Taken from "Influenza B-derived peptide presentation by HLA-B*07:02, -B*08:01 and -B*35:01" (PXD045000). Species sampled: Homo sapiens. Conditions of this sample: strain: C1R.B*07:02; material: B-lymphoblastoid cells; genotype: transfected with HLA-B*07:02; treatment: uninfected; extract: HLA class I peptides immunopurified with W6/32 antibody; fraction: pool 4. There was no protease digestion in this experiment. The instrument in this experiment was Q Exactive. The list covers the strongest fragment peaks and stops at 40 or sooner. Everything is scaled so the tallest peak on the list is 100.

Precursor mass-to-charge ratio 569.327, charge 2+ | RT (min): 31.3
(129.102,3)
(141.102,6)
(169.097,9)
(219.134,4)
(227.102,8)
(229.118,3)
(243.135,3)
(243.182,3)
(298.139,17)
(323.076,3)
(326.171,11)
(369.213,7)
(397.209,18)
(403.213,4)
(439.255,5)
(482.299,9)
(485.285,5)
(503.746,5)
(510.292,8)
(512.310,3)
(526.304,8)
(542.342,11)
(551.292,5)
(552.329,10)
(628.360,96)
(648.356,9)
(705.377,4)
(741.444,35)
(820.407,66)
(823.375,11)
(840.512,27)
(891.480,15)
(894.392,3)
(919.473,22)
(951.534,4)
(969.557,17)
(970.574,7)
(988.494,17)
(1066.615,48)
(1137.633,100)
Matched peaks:
- 403.21: y3 +PRM
- 628.36: y5 +PK
- 741.44: y6 +L
- 840.51: y7 +V
- 969.56: y8 +E
- 485.29: y8++
- 1066.62: y9 +P
- 169.10: b2 +AP
- 298.14: b3 +E
- 397.21: b4 +V
- 510.29: b5 +L
- 141.10: a2
- 369.21: a4
- 482.30: a5
- 227.10: PE internal
- 229.12: EV internal
- 326.17: PEV internal
- 439.26: PEVL internal
Possible sequences:
  APEVLPKPRM [99%]
Molecular formula: C51H88N14O13S
Explained intensity: 51%
Bonds covered: 6 of 9
Order taken from the database: P6-K7, P8-M10
Likely also present: RPSGLHGDVSL/2 at m/z 569.30, with y2 219.13, b6 648.36, b7 705.38, b8 820.41, b9 919.47